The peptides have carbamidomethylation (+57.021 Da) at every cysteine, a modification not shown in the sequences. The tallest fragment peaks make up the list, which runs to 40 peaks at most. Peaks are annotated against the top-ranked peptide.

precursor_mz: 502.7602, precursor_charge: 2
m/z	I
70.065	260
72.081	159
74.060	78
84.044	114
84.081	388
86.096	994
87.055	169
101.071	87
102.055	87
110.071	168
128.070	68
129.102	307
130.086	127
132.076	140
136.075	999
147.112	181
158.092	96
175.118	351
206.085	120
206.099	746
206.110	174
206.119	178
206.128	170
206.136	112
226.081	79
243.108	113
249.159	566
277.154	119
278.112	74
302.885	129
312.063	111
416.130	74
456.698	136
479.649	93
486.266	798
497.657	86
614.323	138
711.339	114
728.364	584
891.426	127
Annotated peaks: 175.118 y1 | 486.266 y4 | 614.323 y5 | 728.364 y6 | 891.426 y7 | 277.154 b2 | 158.092 y1-NH3 | 711.339 y6-NH3 | 249.159 a2 | 243.108 int(NQ) | 278.112 int(YN) | 70.065 P immonium | 72.081 V immonium | 84.044 Q-NH3 immonium | 86.096 L/I immonium | 87.055 N immonium | 101.071 Q immonium | 136.075 Y immonium
Rank 1: LYNQPVDR (prob. 0.98)
Modifications: none; Elemental formula: C44H69N13O14; Calculated monoisotopic mass: 1003.5087 Da; Intensity explained: 61%; Backbone bonds with an ion: 5 of 7; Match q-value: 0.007; Protein match: Solute carrier family 25 member 34 (Slc25a34, A2ADF7); Residues: 248-255; Measured neutral mass: 1003.506 Da; Order not shown by the fragments: P5-D7

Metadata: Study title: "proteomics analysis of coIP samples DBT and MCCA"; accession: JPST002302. Species of origin: Mus musculus. Experimental condition: treatment: anti-DBT antibody pull-down. Enzymatic digestion was performed using trypsin. The measurements used Q Exactive as the mass spectrometer and HCD for fragmentation.